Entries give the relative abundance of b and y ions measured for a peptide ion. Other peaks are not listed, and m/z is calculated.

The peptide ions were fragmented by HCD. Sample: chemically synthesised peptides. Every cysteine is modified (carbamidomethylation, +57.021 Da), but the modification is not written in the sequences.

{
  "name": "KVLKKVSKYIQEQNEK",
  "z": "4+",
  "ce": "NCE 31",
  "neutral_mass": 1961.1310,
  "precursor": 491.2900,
  "data": [[147.113, 458, "y_1"], [228.171, 83, "b_2"], [276.155, 125, "y_2"], [299.226, 208, "b_5^2+"], [341.255, 166, "b_3"], [348.760, 125, "b_6^2+"], [388.183, 42, "y_6^2+"], [390.198, 375, "y_3"], [396.601, 208, "b_10^3+"], [456.324, 83, "b_8^2+"], [469.350, 375, "b_4"], [498.603, 291, "y_12^3+"], [518.257, 416, "y_4"], [524.987, 42, "b_13^3+"], [537.855, 125, "b_9^2+"], [541.302, 208, "y_13^3+"], [578.996, 416, "y_14^3+"], [590.304, 125, "y_9^2+"], [594.397, 208, "b_10^2+"], [606.016, 125, "b_15^3+"], [612.019, 999, "y_15^3+"], [633.820, 583, "y_10^2+"], [647.299, 832, "y_5"], [658.427, 83, "b_11^2+"], [683.354, 624, "y_11^2+"], [722.948, 83, "b_12^2+"], [747.402, 333, "y_12^2+"], [775.358, 416, "y_6"], [786.977, 42, "b_13^2+"], [811.449, 166, "y_13^2+"], [843.999, 42, "b_14^2+"], [888.442, 166, "y_7"], [1051.505, 166, "y_8"]]
}

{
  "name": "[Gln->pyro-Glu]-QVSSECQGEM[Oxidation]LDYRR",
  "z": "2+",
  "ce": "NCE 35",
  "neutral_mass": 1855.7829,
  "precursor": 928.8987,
  "data": [[175.119, 539, "y_1"], [211.108, 60, "b_2"], [298.140, 130, "b_3"], [331.220, 30, "y_2"], [385.172, 100, "b_4"], [494.283, 999, "y_3"], [514.214, 200, "b_5"], [592.280, 210, "y_9^2+"], [609.310, 60, "y_4"], [672.295, 70, "y_10^2+"], [674.245, 90, "b_6"], [722.394, 30, "y_5"], [802.304, 40, "b_7"], [823.849, 20, "y_13^2+"], [859.325, 160, "b_8"], [988.368, 20, "b_9"]]
}

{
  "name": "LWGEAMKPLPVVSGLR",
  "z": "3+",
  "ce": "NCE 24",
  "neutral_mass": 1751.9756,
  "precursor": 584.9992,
  "data": [[300.171, 230, "b_2"], [345.224, 20, "y_3"], [357.192, 20, "b_3"], [364.227, 110, "y_7^2+"], [432.257, 50, "y_4"], [469.295, 20, "y_9^2+"], [486.235, 20, "b_4"], [513.776, 20, "b_9^2+"], [531.325, 80, "y_5"], [533.343, 20, "y_10^2+"], [557.272, 10, "b_5"], [562.302, 20, "b_10^2+"], [598.863, 30, "y_11^2+"], [611.836, 20, "b_11^2+"], [630.393, 30, "y_6"], [634.381, 80, "y_12^2+"], [688.312, 20, "b_6"], [698.903, 40, "y_13^2+"], [727.413, 999, "y_14^2+"], [820.453, 140, "y_15^2+"], [937.583, 90, "y_9"], [1026.544, 40, "b_9"]]
}

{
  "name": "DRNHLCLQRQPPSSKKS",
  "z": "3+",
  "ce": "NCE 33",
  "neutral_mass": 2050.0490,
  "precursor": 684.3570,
  "data": [[106.050, 90, "y_1"], [234.145, 330, "y_2"], [272.135, 20, "b_2"], [362.240, 30, "y_3"], [386.178, 20, "b_3"], [398.680, 30, "b_6^2+"], [523.237, 40, "b_4"], [597.301, 130, "b_9^2+"], [636.321, 50, "b_5"], [661.331, 190, "b_10^2+"], [709.857, 30, "b_11^2+"], [730.409, 40, "y_7"], [758.383, 160, "b_12^2+"], [801.900, 120, "b_13^2+"], [845.416, 190, "b_14^2+"], [890.468, 20, "y_15^2+"], [909.463, 999, "b_15^2+"]]
}

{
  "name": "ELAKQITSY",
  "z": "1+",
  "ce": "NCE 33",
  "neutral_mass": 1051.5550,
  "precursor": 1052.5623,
  "data": [[182.081, 20, "y_1"], [243.134, 230, "b_2"], [269.113, 50, "y_2"], [314.171, 170, "b_3"], [370.161, 50, "y_3"], [442.266, 230, "b_4"], [570.325, 999, "b_5"], [611.304, 40, "y_5"], [683.409, 519, "b_6"], [739.398, 220, "y_6"], [784.456, 130, "b_7"], [810.436, 80, "y_7"], [871.488, 90, "b_8"]]
}

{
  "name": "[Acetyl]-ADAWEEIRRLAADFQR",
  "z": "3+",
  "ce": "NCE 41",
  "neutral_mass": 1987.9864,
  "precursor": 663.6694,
  "data": [[175.119, 949, "y_1"], [229.082, 679, "b_2"], [300.119, 410, "b_3"], [303.178, 50, "y_2"], [450.246, 999, "y_3"], [486.198, 90, "b_4"], [488.770, 120, "y_8^2+"], [565.273, 140, "y_4"], [566.820, 30, "y_9^2+"], [585.289, 100, "b_9^2+"], [615.241, 20, "b_5"], [623.362, 70, "y_10^2+"], [636.310, 170, "y_5"], [641.831, 30, "b_10^2+"], [677.349, 50, "b_11^2+"], [687.884, 40, "y_11^2+"], [707.347, 240, "y_6"], [752.405, 80, "y_12^2+"], [770.381, 689, "b_13^2+"], [820.431, 200, "y_7"], [843.915, 30, "b_14^2+"], [845.445, 60, "y_13^2+"], [880.963, 30, "y_14^2+"], [907.945, 60, "b_15^2+"]]
}

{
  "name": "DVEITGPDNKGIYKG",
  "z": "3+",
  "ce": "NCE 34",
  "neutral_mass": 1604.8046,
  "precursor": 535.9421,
  "data": [[204.134, 579, "y_2"], [215.103, 999, "b_2"], [344.145, 569, "b_3"], [367.198, 270, "y_3"], [390.224, 80, "y_7^2+"], [447.738, 40, "y_8^2+"], [457.229, 50, "b_4"], [480.282, 30, "y_4"], [496.264, 529, "y_9^2+"], [524.775, 729, "y_10^2+"], [537.303, 170, "y_5"], [575.299, 979, "y_11^2+"], [631.841, 200, "y_12^2+"], [665.398, 40, "y_6"], [696.362, 220, "y_13^2+"], [779.441, 100, "y_7"], [894.468, 80, "y_8"], [991.521, 110, "y_9"], [1048.542, 170, "y_10"], [1149.590, 130, "y_11"]]
}

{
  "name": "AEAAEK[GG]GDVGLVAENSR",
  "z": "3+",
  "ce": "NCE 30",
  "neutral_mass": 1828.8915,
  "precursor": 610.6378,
  "data": [[175.119, 40, "y_1"], [201.087, 390, "b_2"], [262.151, 40, "y_2"], [272.124, 150, "b_3"], [338.175, 40, "y_6^2+"], [343.161, 40, "b_4"], [376.194, 130, "y_3"], [443.699, 10, "b_8^2+"], [472.204, 50, "b_5"], [505.237, 310, "y_4"], [521.744, 20, "b_10^2+"], [576.274, 999, "y_5"], [578.286, 50, "b_11^2+"], [675.342, 589, "y_6"], [679.855, 60, "y_12^2+"], [714.342, 50, "b_6"], [744.376, 30, "y_13^2+"], [771.363, 50, "b_7"], [779.895, 30, "y_14^2+"], [788.426, 130, "y_7"], [815.413, 60, "y_15^2+"], [845.448, 340, "y_8"], [886.390, 50, "b_8"], [944.516, 50, "y_9"], [985.458, 30, "b_9"], [1042.480, 150, "b_10"], [1059.543, 30, "y_10"], [1116.564, 110, "y_11"], [1155.564, 100, "b_11"]]
}

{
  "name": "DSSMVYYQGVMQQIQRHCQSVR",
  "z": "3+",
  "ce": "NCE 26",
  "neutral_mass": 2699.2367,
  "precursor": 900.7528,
  "data": [[175.119, 60, "y_1"], [203.066, 20, "b_2"], [290.098, 80, "b_3"], [421.139, 170, "b_4"], [520.207, 170, "b_5"], [683.271, 70, "b_6"], [720.368, 50, "y_11^2+"], [785.888, 110, "y_12^2+"], [835.422, 50, "y_13^2+"], [863.933, 370, "y_14^2+"], [927.962, 300, "y_15^2+"], [1009.494, 529, "y_16^2+"], [1091.026, 999, "y_17^2+"], [1140.560, 300, "y_18^2+"], [1206.080, 60, "y_19^2+"], [1249.596, 30, "y_20^2+"]]
}

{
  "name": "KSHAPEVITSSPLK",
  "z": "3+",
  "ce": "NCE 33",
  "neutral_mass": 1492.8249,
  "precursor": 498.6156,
  "data": [[147.113, 190, "y_1"], [216.134, 20, "b_2"], [260.197, 60, "y_2"], [261.145, 50, "b_5^2+"], [325.666, 390, "b_6^2+"], [353.193, 100, "b_3"], [357.250, 589, "y_3"], [373.226, 30, "y_7^2+"], [375.201, 599, "b_7^2+"], [424.230, 230, "b_4"], [431.743, 120, "b_8^2+"], [444.282, 210, "y_4"], [482.267, 30, "b_9^2+"], [521.283, 10, "b_5"], [531.314, 350, "y_5"], [535.808, 40, "y_10^2+"], [569.299, 10, "b_11^2+"], [632.361, 999, "y_6"], [650.326, 270, "b_6"], [745.445, 340, "y_7"], [749.394, 380, "b_7"], [844.514, 80, "y_8"], [862.478, 30, "b_8"], [973.556, 20, "y_9"]]
}